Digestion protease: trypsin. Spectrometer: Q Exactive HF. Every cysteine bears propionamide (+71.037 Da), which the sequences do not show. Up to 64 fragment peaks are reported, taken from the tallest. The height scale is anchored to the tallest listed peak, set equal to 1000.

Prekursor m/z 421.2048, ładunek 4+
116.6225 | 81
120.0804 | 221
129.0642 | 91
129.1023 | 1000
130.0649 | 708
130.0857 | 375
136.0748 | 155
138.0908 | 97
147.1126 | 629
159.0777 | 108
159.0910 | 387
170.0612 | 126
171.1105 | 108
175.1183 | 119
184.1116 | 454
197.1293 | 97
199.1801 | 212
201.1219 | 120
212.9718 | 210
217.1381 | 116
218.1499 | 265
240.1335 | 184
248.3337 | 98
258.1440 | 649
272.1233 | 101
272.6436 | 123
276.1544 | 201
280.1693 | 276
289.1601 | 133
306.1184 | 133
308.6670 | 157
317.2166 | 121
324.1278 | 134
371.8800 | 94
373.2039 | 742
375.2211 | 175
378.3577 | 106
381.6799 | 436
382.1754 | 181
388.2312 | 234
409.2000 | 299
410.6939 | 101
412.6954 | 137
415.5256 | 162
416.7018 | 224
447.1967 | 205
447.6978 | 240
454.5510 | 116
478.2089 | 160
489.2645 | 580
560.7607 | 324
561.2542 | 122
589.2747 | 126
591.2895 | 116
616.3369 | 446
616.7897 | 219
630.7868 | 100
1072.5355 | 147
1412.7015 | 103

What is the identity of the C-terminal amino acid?
Residue: lysine (K).

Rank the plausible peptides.
* (-17.03)-QKEQEHMINWVEK (99%)

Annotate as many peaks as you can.
- y1-H2O, 129.10
- y2-H2O, 258.14
- y1, 147.11
- W immonium, 159.09
- y1-NH3, 130.09
- prec-H2O^4+, 416.70
- y2, 276.15
- b2, 240.13
- b6^2+, 382.18
- y3, 375.22
- y4-NH3^2+, 272.64
- b9^2+, 561.25

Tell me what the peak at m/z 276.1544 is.
That peak, m/z 276.1544, is y2: the last 2 residues (EK), charge 1+.

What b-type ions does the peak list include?
b2, b6 and b9.

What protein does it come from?
ATP synthase peripheral stalk subunit b, mitochondrial (ATP5PB, P13619), residues 209 to 221.